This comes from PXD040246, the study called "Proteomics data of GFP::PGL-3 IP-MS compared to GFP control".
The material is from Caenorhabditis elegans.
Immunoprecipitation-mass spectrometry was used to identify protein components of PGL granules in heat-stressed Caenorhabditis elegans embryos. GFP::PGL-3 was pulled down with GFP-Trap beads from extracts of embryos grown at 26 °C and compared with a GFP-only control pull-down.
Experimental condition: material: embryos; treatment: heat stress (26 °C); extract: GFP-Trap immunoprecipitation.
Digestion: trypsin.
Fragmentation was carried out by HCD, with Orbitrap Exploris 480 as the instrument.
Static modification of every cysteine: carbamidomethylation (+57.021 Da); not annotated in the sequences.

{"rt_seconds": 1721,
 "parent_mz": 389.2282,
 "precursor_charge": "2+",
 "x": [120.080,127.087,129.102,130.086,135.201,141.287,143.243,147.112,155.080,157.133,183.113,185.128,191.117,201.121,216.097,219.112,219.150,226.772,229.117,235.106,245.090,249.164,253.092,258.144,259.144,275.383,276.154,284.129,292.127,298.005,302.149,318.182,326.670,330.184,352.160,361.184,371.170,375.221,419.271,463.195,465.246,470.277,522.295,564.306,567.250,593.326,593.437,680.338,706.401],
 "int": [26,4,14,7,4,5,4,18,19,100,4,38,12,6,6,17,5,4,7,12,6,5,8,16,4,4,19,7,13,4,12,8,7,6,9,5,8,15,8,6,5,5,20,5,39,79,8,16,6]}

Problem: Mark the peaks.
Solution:
- 147.112: y_1
- 276.154: y_2
- 375.221: y_3
- 522.295: y_4
- 593.326: y_5
- 706.401: y_6
- 185.128: b_2
- 129.102: y_1-H2O
- 130.086: y_1-NH3
- 258.144: y_2-H2O
- 157.133: a_2
- 191.117: internal AF-CO
- 201.121: internal VE-CO
- 219.112: internal AF
- 229.117: internal VE
- 318.182: internal AFV
- 120.080: immonium F

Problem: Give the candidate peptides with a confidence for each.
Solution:
  ALAFVEK, 99%

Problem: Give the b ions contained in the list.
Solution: b2.

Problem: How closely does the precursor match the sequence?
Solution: Theoretical m/z 389.2289; mass error -1.8 ppm.

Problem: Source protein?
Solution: Early embryogenesis protein zyg-11 (zyg-11, P21541), residues 298 to 304.

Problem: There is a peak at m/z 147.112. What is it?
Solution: m/z 147.112 is identified as y_1, representing the last residue (K), charge 1+.